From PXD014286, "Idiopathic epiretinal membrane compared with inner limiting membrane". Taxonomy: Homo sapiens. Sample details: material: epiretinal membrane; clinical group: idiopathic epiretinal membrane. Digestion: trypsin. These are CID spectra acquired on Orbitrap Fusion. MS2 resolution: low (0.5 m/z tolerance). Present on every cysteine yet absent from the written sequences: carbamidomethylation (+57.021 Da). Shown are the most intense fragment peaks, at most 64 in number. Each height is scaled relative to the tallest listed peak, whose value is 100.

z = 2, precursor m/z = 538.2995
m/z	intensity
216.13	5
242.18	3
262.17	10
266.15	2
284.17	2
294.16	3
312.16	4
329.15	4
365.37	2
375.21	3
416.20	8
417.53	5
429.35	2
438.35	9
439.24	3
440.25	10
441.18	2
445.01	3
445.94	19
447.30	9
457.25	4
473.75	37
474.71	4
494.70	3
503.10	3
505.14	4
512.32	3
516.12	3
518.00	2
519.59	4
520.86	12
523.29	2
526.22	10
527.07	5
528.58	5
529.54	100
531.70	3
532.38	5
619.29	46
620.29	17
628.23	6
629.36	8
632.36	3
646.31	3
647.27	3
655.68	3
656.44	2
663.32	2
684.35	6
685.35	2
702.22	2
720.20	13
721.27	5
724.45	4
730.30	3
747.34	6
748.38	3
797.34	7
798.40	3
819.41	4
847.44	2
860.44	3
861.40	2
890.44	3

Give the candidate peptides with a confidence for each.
{"QSIQPFISR": 0.99}

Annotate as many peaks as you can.
- b2, 216.13
- y2, 262.17
- b3-NH3, 312.16
- b3, 329.15
- y3, 375.21
- b4-NH3, 440.25
- b4-NH3 isotope, 441.18
- b4, 457.25
- a5, 526.22
- prec-H2O²⁺, 529.54
- y5, 619.29
- y5 isotope, 620.29
- b6-NH3, 684.35
- b6-NH3 isotope, 685.35
- y6, 747.34
- y6 isotope, 748.38
- b7-NH3, 797.34
- b7-NH3 isotope, 798.40
- y7, 860.44
- y7 isotope, 861.40

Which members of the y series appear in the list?
y2, y3, y5, y6 and y7.